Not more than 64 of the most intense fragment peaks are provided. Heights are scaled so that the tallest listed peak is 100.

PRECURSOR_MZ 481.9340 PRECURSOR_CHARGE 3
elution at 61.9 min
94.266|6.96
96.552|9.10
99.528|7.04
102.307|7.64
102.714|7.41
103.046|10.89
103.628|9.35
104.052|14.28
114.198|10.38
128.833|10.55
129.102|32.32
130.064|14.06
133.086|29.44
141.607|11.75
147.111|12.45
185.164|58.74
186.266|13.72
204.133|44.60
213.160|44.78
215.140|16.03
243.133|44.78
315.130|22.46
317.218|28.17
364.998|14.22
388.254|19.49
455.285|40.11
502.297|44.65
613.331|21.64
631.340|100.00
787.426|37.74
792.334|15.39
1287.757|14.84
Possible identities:
#1 IVLEMAGVENALGK	very high
Precursor mass error: -0.1 ppm; Cleavages seen: 9 of 13; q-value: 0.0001
Fragment annotation: 104.052 = imm(M); 129.102 = y1-H2O+; 147.111 = y1+; 185.164 = a2+; 204.133 = y2+; 213.160 = b2+; 215.140 = internal-LE-CO; 243.133 = internal-LE; 315.130 = internal-ENA; 317.218 = y3+; 388.254 = y4+; 455.285 = b4+; 502.297 = y5+; 613.331 = y6-H2O+; 631.340 = y6+; 787.426 = y8+

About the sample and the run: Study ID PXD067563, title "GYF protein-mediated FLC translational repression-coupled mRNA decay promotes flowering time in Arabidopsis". The sample was taken from Arabidopsis thaliana. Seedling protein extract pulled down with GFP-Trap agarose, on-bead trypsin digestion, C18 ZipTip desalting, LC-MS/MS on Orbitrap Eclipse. Sample details: material: seedlings; time: 1 week old; genotype: wild type; treatment: GFP-Trap pull-down; extract: GFP-Trap immunoprecipitate, on-bead digest. Proteolysis was carried out with trypsin. Mass spectrometer Orbitrap Eclipse, fragmentation HCD.